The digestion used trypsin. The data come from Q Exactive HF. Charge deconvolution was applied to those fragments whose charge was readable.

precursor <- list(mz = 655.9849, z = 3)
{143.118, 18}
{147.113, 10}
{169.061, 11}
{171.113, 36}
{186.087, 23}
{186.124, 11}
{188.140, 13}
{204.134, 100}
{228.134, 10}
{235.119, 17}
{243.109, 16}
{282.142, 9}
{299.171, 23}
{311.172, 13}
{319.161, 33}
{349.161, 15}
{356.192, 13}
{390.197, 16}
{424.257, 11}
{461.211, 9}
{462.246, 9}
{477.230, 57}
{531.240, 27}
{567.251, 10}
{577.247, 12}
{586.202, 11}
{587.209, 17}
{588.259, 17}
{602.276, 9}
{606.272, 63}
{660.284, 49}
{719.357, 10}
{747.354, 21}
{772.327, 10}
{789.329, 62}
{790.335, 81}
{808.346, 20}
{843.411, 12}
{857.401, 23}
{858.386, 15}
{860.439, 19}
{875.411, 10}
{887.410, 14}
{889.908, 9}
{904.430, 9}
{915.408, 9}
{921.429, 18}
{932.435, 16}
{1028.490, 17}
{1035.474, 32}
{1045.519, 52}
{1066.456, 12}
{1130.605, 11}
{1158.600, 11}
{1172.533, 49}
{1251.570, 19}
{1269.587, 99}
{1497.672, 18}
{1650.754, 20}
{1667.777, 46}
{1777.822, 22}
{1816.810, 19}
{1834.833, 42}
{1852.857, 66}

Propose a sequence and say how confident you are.
IGQGLNNPHNLW[+15.9949]ESADGK, 90%

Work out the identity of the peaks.
143.118: a2; 147.113: y1; 171.113: b2; 186.087: int GQ; 186.124: y2-H2O; 204.134: y2; 228.134: int LN; 235.119: int PH; 243.109: int GQG; 282.142: b3-NH3; 299.171: b3; 319.161: y3; 349.161: int NPH; 356.192: b4; 390.197: y4; 462.246: int PHNL; 477.230: y5; 588.259: y6-H2O; 606.272: y6; 790.335: y7-H2O; 808.346: y7; 889.908: y16-NH3 2+; 921.429: y8; 1028.490: b10-NH3; 1035.474: y9; 1045.519: b10; 1130.605: a11; 1158.600: b11; 1172.533: y10; 1251.570: y11-H2O; 1269.587: y11; 1497.672: y13; 1650.754: y15-NH3; 1667.777: y15; 1777.822: y16-H2O; 1834.833: y17-H2O; 1852.857: y17

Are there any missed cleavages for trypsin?
It has none.

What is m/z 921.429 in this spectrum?
The ion observed at m/z 921.429 is y8. It represents the last 8 residues (LWESADGK), charge 1+.